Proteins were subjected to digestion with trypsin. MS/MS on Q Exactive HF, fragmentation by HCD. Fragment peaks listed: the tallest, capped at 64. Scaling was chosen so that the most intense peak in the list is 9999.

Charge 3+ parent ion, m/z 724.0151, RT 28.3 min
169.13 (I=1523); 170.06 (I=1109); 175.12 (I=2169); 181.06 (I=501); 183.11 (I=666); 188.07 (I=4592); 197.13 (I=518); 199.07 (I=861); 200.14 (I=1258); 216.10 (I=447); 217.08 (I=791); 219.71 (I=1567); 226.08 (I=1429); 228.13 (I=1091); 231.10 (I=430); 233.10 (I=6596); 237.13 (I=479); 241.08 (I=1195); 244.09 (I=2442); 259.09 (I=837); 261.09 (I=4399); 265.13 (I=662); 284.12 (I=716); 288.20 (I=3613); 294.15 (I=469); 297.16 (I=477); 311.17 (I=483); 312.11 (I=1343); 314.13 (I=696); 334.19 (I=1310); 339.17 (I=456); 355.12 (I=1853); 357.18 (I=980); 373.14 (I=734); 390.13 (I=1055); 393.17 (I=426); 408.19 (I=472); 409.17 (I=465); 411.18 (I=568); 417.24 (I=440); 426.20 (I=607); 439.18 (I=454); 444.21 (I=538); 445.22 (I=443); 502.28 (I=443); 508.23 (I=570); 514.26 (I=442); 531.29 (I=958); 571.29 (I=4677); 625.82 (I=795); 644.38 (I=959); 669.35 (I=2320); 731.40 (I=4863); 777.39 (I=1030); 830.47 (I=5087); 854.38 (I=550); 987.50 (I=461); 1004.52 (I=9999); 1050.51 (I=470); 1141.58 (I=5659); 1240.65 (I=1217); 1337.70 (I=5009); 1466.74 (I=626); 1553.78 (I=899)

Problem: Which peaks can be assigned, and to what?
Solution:
* 169.13 = internal PV-CO
* 175.12 = y1
* 197.13 = internal PV
* 199.07 = internal SE-H2O
* 200.14 = internal NL-CO
* 216.10 = internal EN-CO
* 217.08 = internal SE
* 226.08 = internal EN-H2O
* 228.13 = internal NL
* 231.10 = internal EE-CO
* 233.10 = a2
* 237.13 = internal VH
* 241.08 = internal EE-H2O
* 244.09 = internal EN
* 259.09 = internal EE
* 261.09 = b2
* 284.12 = internal HC[+71.0371]-CO
* 288.20 = y2
* 312.11 = internal HC[+71.0371]
* 314.13 = internal SEP
* 334.19 = internal PVH
* 339.17 = internal ENL-H2O
* 355.12 = internal EEN-H2O
* 357.18 = internal ENL
* 373.14 = internal EEN
* 390.13 = b3
* 411.18 = internal VHC[+71.0371]
* 417.24 = y3
* 444.21 = internal ENLS
* 508.23 = internal PVHC[+71.0371]
* 514.26 = y4-NH3
* 531.29 = y4
* 571.29 = y9 2+
* 644.38 = y5
* 669.35 = y11 2+
* 731.40 = y6
* 777.39 = y13 2+
* 830.47 = y7
* 987.50 = y8-NH3
* 1004.52 = y8
* 1141.58 = y9
* 1240.65 = y10
* 1337.70 = y11
* 1466.74 = y12
* 1553.78 = y13

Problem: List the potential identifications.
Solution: MEENLSEPVHC[+71.0371]VSLNEIR
Estimated confidence: fairly confident, 90%

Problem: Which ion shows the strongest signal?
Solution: The signal at m/z 1004.52 is annotated y8: the last 8 residues (CVSLNEIR), charge 1+.

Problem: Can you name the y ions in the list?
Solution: y1, y2, y3, y4, y5, y6, y7, y8, y9, y10, y11, y12 and y13.

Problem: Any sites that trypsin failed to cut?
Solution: None present.

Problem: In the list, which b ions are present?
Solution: b2 and b3.